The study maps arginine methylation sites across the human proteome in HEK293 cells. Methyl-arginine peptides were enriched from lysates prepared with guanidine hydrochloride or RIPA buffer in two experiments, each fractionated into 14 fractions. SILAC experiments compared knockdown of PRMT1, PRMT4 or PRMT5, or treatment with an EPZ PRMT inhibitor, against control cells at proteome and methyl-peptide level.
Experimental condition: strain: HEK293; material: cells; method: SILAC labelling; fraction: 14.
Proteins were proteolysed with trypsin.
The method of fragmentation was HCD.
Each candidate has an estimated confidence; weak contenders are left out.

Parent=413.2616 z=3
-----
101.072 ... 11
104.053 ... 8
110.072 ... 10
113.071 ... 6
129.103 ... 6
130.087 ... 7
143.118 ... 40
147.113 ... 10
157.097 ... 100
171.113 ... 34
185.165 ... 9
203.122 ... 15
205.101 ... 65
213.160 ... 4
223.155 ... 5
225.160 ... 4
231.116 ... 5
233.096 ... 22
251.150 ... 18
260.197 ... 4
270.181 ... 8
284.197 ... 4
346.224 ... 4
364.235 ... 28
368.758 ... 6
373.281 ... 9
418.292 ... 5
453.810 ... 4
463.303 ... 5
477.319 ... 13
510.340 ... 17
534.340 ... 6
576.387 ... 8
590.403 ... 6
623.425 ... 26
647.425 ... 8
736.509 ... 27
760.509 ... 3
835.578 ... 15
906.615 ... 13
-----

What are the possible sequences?
TMVAVILHLLK 99%

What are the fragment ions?
104.053 (M immonium), 110.072 (H immonium), 129.103 (y1-H2O), 130.087 (y1-NH3), 143.118 (int(VA-CO)), 147.113 (y1), 171.113 (int(VA)), 185.165 (int(VI-CO)), 203.122 (int(MV-CO)), 205.101 (a2), 213.160 (int(VI)), 223.155 (int(LH-CO)), 231.116 (int(MV)), 233.096 (b2), 251.150 (int(LH)), 260.197 (y2), 270.181 (int(VAV)), 284.197 (int(AVI)), 364.235 (int(ILH)), 368.758 (y6++), 373.281 (y3), 418.292 (y7++), 453.810 (y8++), 463.303 (int(VILH)), 477.319 (int(ILHL)), 510.340 (y4), 623.425 (y5), 736.509 (y6), 835.578 (y7), 906.615 (y8)

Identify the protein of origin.
Epithelial splicing regulatory protein 2 (ESRP2, Q9H6T0), residues 205 to 215.

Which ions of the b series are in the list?
b2.

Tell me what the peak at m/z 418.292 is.
For m/z 418.292, the assignment is y7++: the last 7 residues (VILHLLK), charge 2+.

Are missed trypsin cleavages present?
No.